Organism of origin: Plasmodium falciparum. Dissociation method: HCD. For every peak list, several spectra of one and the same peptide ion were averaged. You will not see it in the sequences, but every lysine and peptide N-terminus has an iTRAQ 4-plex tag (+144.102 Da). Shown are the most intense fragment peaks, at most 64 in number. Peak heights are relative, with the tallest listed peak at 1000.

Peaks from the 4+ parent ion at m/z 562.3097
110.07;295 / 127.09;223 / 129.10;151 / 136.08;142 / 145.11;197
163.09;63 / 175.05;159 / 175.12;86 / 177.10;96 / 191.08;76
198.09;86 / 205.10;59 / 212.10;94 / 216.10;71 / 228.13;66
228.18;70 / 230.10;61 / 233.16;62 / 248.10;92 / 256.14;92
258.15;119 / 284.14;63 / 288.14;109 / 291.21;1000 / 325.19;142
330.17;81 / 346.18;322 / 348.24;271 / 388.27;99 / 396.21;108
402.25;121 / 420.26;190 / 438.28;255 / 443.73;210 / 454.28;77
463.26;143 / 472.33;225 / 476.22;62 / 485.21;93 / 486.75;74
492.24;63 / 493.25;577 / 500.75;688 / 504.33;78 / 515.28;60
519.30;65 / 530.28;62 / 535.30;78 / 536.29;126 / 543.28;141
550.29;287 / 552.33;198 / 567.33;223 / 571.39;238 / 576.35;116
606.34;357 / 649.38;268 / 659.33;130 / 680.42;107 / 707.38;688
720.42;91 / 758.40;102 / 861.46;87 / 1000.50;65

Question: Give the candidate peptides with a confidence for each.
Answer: TFHEVQNVLNTVAPNFK
Confidence: confident

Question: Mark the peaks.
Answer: y_1+ (291.21), y_2+ (438.28), y_3+ (552.33), y_4+ (649.38), y_4++ (325.19), y_5+ (720.42), b_3+ (530.28), b_4+ (659.33), b_4++ (330.17), b_5+ (758.40), b_6++ (443.73), b_7+ (1000.50), b_7++ (500.75), b_8++ (550.29), y_3-NH3+ (535.30), b_7-NH3++ (492.24), H immonium (110.07), intact tag (145.11)